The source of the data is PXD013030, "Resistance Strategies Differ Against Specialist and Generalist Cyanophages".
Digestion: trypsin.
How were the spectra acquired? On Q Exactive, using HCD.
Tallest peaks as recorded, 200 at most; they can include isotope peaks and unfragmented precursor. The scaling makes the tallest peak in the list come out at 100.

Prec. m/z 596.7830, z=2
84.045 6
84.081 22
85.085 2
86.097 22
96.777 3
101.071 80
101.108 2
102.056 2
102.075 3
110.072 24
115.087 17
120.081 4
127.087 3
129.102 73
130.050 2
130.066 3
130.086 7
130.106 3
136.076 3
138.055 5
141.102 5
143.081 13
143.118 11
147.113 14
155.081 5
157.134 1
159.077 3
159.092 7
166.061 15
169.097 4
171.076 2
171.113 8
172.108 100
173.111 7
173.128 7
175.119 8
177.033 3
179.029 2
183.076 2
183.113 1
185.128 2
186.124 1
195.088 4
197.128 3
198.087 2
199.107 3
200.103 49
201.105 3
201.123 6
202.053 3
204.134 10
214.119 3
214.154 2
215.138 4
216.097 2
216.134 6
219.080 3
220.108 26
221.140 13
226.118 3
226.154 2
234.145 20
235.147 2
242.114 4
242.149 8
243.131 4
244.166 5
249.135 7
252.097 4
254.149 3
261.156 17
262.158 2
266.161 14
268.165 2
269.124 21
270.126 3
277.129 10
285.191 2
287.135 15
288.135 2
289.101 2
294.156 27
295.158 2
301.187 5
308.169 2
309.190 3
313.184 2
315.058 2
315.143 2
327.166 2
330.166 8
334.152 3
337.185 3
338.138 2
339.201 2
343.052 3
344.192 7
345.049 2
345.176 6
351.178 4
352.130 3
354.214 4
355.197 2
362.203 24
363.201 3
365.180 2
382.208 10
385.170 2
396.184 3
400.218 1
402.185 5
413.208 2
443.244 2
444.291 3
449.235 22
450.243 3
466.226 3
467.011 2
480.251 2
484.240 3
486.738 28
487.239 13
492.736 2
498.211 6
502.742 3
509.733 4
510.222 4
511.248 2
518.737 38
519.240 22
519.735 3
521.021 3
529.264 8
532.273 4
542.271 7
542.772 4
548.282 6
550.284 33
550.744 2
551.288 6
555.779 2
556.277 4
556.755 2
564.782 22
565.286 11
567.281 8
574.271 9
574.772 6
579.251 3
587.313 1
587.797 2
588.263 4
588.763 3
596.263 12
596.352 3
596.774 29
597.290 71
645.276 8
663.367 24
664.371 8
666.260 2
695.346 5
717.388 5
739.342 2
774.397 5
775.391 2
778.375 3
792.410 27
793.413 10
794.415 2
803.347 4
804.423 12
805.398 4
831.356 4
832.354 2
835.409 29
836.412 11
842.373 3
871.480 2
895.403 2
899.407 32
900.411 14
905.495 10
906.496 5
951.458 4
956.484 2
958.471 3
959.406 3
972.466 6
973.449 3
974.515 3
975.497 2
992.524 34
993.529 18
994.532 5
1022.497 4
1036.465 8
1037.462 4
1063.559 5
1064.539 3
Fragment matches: 147.11 [y1]; 234.15 [y2]; 362.20 [y3]; 548.28 [y4]; 695.35 [y5]; 899.41 [y7]; 1036.47 [y8]; 518.74 [y8(2+)]; 294.16 [b2]; 351.18 [b3]; 498.21 [b4]; 645.28 [b5]; 831.36 [b6]; 130.09 [y1-NH3]; 216.13 [y2-H2O]; 344.19 [y3-H2O]; 345.18 [y3-NH3]; 835.41 [y7-CH4SO]; 972.47 [y8-CH4SO]; 486.74 [y8-CH4SO(2+)]; 509.73 [y8-H2O(2+)]; 510.22 [y8-NH3(2+)]; 129.10 [a1]; 266.16 [a2]; 564.78 [precursor-CH4SO(2+)]; 588.26 [precursor-NH3(2+)]; 352.13 [int. GM(+15.99)F]; 84.05 [immonium Q-NH3]; 84.08 [immonium K-NH3]; 101.07 [immonium Q]; 101.11 [immonium K]; 110.07 [immonium H]; 120.08 [immonium F]; 159.09 [immonium W]; 85.09 [immonium K-NH3 isotope]; 102.08 [immonium Q isotope]; 235.15 [y2 isotope]; 295.16 [b2 isotope]; 487.24 [y8-CH4SO(2+) isotope]; 519.24 [y8(2+) isotope]; 565.29 [precursor-CH4SO(2+) isotope]; 588.76 [precursor-NH3(2+) isotope]; 832.35 [b6 isotope]; 836.41 [y7-CH4SO isotope]; 900.41 [y7 isotope]; 1037.46 [y8 isotope]
Rank 1: (+57.02)-VHGM(+15.99)FWQSK
How sure: 90%
PTMs: carbamidomethylation on the N-terminus and oxidation on M4 | Monoisotopic mass: 1191.5495 Da | Mass error: +1.6 ppm | Share of listed intensity explained: 37% | Bonds covered: 8 of 8 | Measured neutral mass: 1191.551 Da